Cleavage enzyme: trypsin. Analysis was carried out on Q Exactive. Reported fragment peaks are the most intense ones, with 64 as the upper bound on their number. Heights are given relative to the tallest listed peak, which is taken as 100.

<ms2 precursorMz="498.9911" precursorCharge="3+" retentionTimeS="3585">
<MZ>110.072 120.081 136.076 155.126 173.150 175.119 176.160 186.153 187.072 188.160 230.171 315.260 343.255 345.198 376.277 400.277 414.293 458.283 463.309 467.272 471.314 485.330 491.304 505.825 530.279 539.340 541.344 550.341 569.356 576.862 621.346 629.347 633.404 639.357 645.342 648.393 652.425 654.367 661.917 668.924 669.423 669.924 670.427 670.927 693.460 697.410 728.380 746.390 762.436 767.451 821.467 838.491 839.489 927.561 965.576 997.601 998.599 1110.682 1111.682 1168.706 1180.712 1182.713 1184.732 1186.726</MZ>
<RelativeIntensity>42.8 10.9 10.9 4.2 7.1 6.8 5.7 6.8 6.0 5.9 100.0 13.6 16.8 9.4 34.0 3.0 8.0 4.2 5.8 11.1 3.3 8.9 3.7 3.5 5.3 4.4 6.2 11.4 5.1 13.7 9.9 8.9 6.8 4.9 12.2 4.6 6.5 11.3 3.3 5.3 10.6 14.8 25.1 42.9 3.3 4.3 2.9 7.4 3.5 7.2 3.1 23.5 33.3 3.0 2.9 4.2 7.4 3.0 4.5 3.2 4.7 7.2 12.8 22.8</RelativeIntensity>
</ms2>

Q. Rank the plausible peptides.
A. [TMT6plex]-LAAYNK[TMT6plex]K[TMT6plex] [0.99]

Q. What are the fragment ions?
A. immonium Y 136.08, intact tag 230.17, a1 315.26, b1 343.26, y1 376.28, b2 414.29, b3 485.33, y4^2 505.83, y5^2 541.34, y6^2 576.86, b4 648.39, b5 762.44

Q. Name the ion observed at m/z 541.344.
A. It is y5^2 at m/z 541.344: the last 5 residues (AYNKK), charge 2+.

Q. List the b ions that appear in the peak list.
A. b1, b2, b3, b4 and b5.

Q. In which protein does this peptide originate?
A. Histone H2B.2 (HTB2, P02294), residues 84 to 90; it is shared, with other genes numbering 1.